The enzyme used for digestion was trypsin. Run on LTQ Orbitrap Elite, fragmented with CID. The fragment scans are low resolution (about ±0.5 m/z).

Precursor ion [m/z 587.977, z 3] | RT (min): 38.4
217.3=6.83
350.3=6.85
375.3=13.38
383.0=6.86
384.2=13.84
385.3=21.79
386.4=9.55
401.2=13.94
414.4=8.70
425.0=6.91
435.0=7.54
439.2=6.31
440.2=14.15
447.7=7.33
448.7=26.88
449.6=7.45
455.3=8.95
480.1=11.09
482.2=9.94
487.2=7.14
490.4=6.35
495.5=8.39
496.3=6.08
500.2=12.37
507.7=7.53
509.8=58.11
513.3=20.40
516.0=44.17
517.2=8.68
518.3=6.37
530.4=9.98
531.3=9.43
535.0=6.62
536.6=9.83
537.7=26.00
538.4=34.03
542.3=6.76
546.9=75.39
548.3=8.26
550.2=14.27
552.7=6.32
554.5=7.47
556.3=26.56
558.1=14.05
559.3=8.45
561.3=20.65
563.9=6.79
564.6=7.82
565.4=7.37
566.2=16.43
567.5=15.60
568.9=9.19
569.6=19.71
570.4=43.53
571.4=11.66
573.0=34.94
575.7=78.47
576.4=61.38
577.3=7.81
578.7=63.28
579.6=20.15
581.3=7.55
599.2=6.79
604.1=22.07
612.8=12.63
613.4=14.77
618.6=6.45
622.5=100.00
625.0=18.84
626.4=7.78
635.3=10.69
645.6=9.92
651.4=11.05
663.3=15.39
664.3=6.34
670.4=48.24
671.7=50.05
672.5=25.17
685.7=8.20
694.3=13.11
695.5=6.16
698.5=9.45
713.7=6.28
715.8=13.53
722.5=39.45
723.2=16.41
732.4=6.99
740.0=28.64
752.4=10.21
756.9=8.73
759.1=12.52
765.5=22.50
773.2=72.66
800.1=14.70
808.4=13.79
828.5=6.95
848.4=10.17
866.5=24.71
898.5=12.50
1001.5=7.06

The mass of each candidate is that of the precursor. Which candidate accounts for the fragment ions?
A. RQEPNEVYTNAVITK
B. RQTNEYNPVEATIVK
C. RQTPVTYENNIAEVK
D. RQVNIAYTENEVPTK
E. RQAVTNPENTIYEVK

Selected: E, RQAVTNPENTIYEVK. Matched ions (b and y): 10 for A, 7 for B, 6 for C, 5 for D and 16 for E.

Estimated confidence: 0.99
Annotation: [(375.3, "y3"), (384.2, "b7 2+"), (448.7, "b8 2+"), (455.3, "b4"), (538.4, "y4"), (546.9, "y9 2+"), (556.3, "b5 or b10 2+"), (604.1, "y10 2+ or b11-H2O 2+"), (612.8, "b11 2+"), (651.4, "y5"), (670.4, "b6"), (694.3, "b12 2+"), (752.4, "y6"), (759.1, "b13 2+"), (808.4, "b14 2+"), (866.5, "y7")]